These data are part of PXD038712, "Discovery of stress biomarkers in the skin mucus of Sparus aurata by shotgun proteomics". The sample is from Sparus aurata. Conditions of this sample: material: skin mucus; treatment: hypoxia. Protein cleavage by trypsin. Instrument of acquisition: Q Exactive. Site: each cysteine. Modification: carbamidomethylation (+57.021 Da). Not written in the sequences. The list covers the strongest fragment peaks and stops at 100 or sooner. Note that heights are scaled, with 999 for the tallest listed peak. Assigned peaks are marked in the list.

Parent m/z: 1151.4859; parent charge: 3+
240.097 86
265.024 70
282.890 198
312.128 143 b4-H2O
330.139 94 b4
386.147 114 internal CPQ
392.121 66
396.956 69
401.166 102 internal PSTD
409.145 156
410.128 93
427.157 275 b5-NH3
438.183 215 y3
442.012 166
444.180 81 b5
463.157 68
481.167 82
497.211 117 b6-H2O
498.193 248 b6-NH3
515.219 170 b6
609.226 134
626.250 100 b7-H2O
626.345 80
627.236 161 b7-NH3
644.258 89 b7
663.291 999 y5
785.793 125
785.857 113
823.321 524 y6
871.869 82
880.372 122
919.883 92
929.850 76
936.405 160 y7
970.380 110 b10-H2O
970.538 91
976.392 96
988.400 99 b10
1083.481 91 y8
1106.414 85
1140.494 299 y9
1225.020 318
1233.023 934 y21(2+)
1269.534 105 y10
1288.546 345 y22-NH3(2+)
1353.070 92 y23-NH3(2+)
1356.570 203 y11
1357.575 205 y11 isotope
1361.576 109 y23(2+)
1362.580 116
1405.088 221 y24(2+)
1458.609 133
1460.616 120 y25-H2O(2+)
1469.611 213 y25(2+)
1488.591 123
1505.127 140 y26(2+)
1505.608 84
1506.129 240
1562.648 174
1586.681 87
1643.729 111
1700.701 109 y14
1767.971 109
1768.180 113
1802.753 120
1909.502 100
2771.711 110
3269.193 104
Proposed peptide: GGSQNAESEQPSTDLNHDQTSEGFICPQCMK - secure
Modified residues: only the fixed ones
Calculated monoisotopic mass: 3451.4351 Da
Precursor error: +0.2 ppm
Organism: Sparus aurata
Order taken from the database: G1-Q4, E9-Q10, P11-H17, D18-T20, P27-Q28, C29-K31